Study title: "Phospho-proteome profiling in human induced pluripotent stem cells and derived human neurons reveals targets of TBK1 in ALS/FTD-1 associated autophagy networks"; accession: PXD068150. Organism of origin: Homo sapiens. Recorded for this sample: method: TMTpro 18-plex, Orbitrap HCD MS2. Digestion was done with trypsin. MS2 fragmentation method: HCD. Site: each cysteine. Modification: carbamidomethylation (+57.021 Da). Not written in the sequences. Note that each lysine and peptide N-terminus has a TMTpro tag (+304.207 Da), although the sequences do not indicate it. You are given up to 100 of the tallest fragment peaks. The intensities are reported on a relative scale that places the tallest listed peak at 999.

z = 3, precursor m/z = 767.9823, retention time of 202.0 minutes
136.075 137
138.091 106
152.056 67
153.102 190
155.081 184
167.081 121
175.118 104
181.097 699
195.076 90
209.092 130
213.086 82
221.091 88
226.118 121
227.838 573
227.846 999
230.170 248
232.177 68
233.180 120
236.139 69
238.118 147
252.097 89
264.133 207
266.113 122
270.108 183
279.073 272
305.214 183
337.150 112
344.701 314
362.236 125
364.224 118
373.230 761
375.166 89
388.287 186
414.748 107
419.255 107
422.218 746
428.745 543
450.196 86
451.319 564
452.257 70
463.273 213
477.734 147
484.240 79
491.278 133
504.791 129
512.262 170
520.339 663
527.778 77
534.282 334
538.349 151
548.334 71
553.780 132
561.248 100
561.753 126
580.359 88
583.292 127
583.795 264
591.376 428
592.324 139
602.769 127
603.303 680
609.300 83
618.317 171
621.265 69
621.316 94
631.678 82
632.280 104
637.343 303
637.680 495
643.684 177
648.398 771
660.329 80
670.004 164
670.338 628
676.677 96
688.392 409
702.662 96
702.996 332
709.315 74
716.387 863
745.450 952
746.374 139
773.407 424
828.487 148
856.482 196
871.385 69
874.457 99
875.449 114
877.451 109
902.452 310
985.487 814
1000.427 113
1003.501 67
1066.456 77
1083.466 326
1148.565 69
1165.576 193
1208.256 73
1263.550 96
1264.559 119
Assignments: y1 +K at 451.319, y2 +S(+79.97) at 618.317, y4 +GA at 746.374, y5++ +P at 422.218, y7++ +PT(+79.97) at 561.248, b1 +G at 362.236, b2 +G at 419.255, b3 +D at 534.282, b6 +S(+79.97)IG at 871.385, b7 +E at 1000.427, y2-H3PO4 at 520.339, y3-H3PO4 at 591.376, y4-H3PO4 at 648.398, y5-H3PO4 at 745.450, y5-H3PO4++ at 373.230, y7-H3PO4++ at 512.262, y8-H3PO4++ at 602.769, b4-H3PO4 at 603.303, b5-H3PO4 at 716.387, b6-H3PO4 at 773.407, b7-H3PO4 at 902.452, b8-H3PO4 at 1083.466, int. PGA at 226.118, intact tag at 305.214, y7++ iso1 at 561.753
Likeliest peptide: GGDS(+79.97)IGET(+79.97)PT(+79.97)PGAS(+79.97)K
Probability correct: 0.95
Elemental formula: C72[13C]14H146N18[15N]4O42P4
Explained intensity: 40%
Cleavages seen: 10 of 14
Observed mass: 2300.925 Da